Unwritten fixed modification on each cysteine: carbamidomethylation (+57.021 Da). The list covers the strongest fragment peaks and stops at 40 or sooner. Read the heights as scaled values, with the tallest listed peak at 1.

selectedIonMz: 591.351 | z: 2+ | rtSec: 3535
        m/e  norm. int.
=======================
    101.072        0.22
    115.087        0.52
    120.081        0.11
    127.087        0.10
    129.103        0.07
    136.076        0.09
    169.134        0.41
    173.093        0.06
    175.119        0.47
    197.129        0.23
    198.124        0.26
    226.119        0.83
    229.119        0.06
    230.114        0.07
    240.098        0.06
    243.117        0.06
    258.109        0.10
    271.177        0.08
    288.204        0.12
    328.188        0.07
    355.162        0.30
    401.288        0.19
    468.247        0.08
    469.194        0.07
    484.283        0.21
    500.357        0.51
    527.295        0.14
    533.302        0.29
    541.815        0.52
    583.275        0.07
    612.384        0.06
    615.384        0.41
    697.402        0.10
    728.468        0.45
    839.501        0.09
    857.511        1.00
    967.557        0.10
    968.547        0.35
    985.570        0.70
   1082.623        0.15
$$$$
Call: VPQELDVLLR (confidence 0.99)
PTMs: none
Monoisotopic mass: 1180.6816 Da
Explained intensity: 86%
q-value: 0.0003
Taxon: Equus caballus
Measured neutral mass: 1180.687 Da
Stretches of unproven order: none
Peak identities:
857.511  y_7
226.119  internal-PQ
985.570  y_8
541.815  y_9²⁺
500.357  y_4
175.119  y_1
728.468  y_6
169.134  a_2
615.384  y_5
968.547  y_8-NH3
355.162  internal-PQE
533.302  y_9-NH3²⁺
198.124  internal-PQ-CO
197.129  b_2
101.072  immonium Q
484.283  y_8-H2O²⁺
401.288  y_3
1082.623  y_9
288.204  y_2
967.557  y_8-H2O
258.109  internal-QE
839.501  y_7-H2O
468.247  internal-PQEL
271.177  y_2-NH3
583.275  internal-PQELD
328.188  internal-LDV
230.114  internal-QE-CO
229.119  internal-LD
240.098  internal-QE-H2O

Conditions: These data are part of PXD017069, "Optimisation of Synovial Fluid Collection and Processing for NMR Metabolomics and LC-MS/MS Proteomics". Sample from Equus caballus. Methodological study optimising the collection and processing of equine synovial fluid for NMR metabolomics and LC-MS/MS proteomics. The proteomics part tests reproducibility of native synovial fluid digestion versus ProteoMiner bead enrichment, on-bead digestion, and the addition of a Lys-C pre-digestion step before trypsin, with replicate digests. Conditions of this sample: material: synovial fluid; digestion: Lys-C then trypsin. Proteolytic enzyme: trypsin. Instrument: Q Exactive.